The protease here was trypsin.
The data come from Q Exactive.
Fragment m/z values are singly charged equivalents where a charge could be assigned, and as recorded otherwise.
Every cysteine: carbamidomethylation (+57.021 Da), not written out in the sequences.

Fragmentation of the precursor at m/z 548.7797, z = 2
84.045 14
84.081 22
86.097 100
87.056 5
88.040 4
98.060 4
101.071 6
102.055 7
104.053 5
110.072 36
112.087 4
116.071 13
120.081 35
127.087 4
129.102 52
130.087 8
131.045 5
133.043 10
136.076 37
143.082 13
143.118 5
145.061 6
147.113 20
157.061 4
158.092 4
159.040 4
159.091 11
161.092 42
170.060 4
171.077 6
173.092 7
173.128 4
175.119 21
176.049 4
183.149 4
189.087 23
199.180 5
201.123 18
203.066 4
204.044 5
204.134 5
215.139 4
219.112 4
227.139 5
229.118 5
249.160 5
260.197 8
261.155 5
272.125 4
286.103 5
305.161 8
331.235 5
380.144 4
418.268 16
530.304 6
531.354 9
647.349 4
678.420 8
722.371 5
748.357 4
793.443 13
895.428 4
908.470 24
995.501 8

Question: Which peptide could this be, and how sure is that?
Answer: TSDDFISALK (99%)

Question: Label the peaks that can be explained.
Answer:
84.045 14 unassigned
84.081 22 imm(K-NH3)
86.097 100 imm(L/I)
87.056 5 unassigned
88.040 4 imm(D)
98.060 4 unassigned
101.071 6 unassigned
102.055 7 unassigned
104.053 5 unassigned
110.072 36 unassigned
112.087 4 unassigned
116.071 13 unassigned
120.081 35 imm(F)
127.087 4 unassigned
129.102 52 y1-H2O
130.087 8 y1-NH3
131.045 5 unassigned
133.043 10 unassigned
136.076 37 unassigned
143.082 13 unassigned
143.118 5 unassigned
145.061 6 unassigned
147.113 20 y1
157.061 4 unassigned
158.092 4 unassigned
159.040 4 unassigned
159.091 11 unassigned
161.092 42 a2
170.060 4 unassigned
171.077 6 b2-H2O
173.092 7 unassigned
173.128 4 internal-IS-CO
175.119 21 unassigned
176.049 4 unassigned
183.149 4 unassigned
189.087 23 b2
199.180 5 unassigned
201.123 18 internal-IS
203.066 4 internal-SD
204.044 5 unassigned
204.134 5 unassigned
215.139 4 unassigned
219.112 4 unassigned
227.139 5 unassigned
229.118 5 unassigned
249.160 5 unassigned
260.197 8 y2
261.155 5 unassigned
272.125 4 unassigned
286.103 5 b3-H2O
305.161 8 unassigned
331.235 5 y3
380.144 4 unassigned
418.268 16 y4
530.304 6 unassigned
531.354 9 y5
647.349 4 unassigned
678.420 8 y6
722.371 5 unassigned
748.357 4 unassigned
793.443 13 y7
895.428 4 unassigned
908.470 24 y8
995.501 8 y9

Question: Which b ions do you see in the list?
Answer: b2.

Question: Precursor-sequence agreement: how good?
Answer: m/z calculated: 548.7797. Resulting error: 0.0 ppm.

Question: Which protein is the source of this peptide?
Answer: SSD domain-containing protein (NEMVEDRAFT_v1g99833, A7S0G1), residues 1050 to 1059.

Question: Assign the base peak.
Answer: At m/z 86.097: imm(L/I), corresponding to the immonium ion of leucine or isoleucine.